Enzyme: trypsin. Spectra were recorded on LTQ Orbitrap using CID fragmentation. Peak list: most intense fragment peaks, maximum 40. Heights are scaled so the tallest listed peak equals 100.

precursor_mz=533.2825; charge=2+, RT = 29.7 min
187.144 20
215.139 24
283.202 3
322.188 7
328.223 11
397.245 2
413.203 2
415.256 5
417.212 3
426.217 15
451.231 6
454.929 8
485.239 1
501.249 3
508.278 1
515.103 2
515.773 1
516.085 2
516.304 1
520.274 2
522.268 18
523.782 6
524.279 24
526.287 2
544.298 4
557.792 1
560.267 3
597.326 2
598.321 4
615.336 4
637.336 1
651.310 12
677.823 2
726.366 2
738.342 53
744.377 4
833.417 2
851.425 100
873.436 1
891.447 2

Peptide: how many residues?
Residues: 9.

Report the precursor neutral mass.
That works out to 1064.550 Da: (m/z − 1.00728) × 2.

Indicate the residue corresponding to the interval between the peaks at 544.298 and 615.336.
The step is 71.038; alanine (A) has residue mass 71.037 and matches it.

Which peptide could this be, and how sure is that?
- TLLSEAEFR [99%]

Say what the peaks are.
851.43 y7
738.34 y6
215.14 b2
524.28 prec-H2O++
187.14 a2
522.27 y4
426.22 y7++
651.31 y5
328.22 b3
322.19 y2
451.23 y3
415.26 b4
744.38 b7
615.34 b6
544.30 b5
417.21 y7-H2O++
597.33 b6-H2O
526.29 b5-H2O
397.25 b4-H2O
726.37 b7-H2O
833.42 y7-H2O
891.45 b8
873.44 b8-H2O
516.30 a5

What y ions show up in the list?
y2, y3, y4, y5, y6 and y7.

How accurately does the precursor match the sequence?
The m/z should be 533.2824 in theory, so the error is +0.2 ppm.

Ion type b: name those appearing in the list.
b2, b3, b4, b5, b6, b7 and b8.

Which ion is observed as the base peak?
m/z 851.425 corresponds to y7, i.e. the last 7 residues (LSEAEFR), charge 1+.